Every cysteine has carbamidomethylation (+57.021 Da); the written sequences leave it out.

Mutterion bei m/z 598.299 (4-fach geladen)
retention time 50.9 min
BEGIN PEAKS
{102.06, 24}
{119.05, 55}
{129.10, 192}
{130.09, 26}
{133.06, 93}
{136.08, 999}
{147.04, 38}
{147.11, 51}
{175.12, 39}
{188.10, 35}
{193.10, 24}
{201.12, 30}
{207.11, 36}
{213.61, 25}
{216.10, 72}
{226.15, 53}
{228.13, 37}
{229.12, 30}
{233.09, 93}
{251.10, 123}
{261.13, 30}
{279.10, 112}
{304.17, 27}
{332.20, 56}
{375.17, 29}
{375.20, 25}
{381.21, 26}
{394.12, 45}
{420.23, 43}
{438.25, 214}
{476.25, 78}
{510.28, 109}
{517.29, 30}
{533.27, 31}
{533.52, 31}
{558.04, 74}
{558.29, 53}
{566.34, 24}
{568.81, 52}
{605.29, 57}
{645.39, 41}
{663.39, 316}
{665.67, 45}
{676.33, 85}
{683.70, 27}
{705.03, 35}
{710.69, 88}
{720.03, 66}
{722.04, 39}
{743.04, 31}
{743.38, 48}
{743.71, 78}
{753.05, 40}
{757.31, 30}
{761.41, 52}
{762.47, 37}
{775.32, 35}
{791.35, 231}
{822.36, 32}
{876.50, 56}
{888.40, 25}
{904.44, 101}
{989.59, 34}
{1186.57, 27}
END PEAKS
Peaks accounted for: 136.08 is immonium Y; 663.39 is y6; 438.25 is y4; 129.10 is y1-H2O; 251.10 is a2; 279.10 is b2; 743.71 is y19 3+ 13C2; 876.50 is y8; 332.20 is y6 2+; 226.15 is int(PK); 568.81 is y10 2+; 147.11 is y1; 743.38 is y19 3+ 13C; 394.12 is b3; 420.23 is y4-H2O; 762.47 is y7; 228.13 is int(LN); 989.59 is y9; 743.04 is y19 3+; 229.12 is int(DL); 517.29 is int(PKPGH); 201.12 is int(DL-CO); 261.13 is int(LM(+15.99)); 375.17 is int(M(+15.99)LN); 130.09 is y1-NH3; 102.06 is immonium E; 566.34 is y5
Best candidate: YDDLKEEM(+15.99)TLM(+15.99)LNVPKPGHK
Reliability: 99%
Other candidates: none close
Elemental formula: C104H168N26O34S2; Calculated mass: 2389.1658 Da; Matched intensity: 58%; Backbone bonds with an ion: 11 of 19; Protein: Unconventional myosin-Va (Myo5a, Q99104); Position in protein: 1092-1111; Observed mass: 2389.167 Da

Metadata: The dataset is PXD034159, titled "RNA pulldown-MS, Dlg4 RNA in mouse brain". Species sampled: Mus musculus. Recorded for this sample: material: brain lysate; extract: RNA pulldown eluate (biotin elution). Enzyme: trypsin. These spectra were measured on Q Exactive HF.